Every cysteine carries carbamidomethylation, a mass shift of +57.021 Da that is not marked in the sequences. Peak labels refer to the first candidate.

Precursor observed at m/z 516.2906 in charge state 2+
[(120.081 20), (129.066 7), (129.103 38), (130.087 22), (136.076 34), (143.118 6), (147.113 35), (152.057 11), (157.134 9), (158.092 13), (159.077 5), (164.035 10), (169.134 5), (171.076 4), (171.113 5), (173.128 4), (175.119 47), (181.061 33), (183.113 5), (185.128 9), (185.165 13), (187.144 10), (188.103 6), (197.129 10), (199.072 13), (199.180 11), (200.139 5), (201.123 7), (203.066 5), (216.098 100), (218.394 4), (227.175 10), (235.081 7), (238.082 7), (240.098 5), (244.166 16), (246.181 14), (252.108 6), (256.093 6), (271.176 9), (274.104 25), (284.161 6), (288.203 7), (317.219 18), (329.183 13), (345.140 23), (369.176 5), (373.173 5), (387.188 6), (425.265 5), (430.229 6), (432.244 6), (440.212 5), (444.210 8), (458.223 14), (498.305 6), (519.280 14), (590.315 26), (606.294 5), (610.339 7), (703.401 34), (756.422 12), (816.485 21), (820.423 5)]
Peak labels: 147.113 -> y1+ +K | 246.181 -> y2+ +V | 317.219 -> y3+ +A | 432.244 -> y4+ +D | 519.280 -> y5+ +S | 590.315 -> y6+ +A | 703.401 -> y7+ +L | 816.485 -> y8+ +I | 216.098 -> b2+ +SQ | 329.183 -> b3+ +I | 129.103 -> y1-H2O+ | 130.087 -> y1-NH3+ | 199.072 -> b2-NH3+ | 188.103 -> a2+ | 256.093 -> internal ASD-H2O | 274.104 -> internal ASD | 345.140 -> internal ASDA | 373.173 -> internal SDAV | 387.188 -> internal LASD
Best hit: SQILASDAVK 99%
PTMs: none | Formula: C44H78N12O16 | Monoisotopic mass: 1030.5659 Da | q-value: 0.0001 | Source protein: Phospholipid-binding lipoprotein (PMI3689, B4EXN9) | Position in protein: 135-144 | Measured neutral mass: 1030.567 Da

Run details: Organisms in this study: Candida albicans and Proteus mirabilis HI4320. Sample conditions: strain: HI4320; medium: KBM cell culture medium; treatment: none (unconditioned medium); time: 5 h. The digest was prepared with trypsin. Instrument | Q Exactive HF.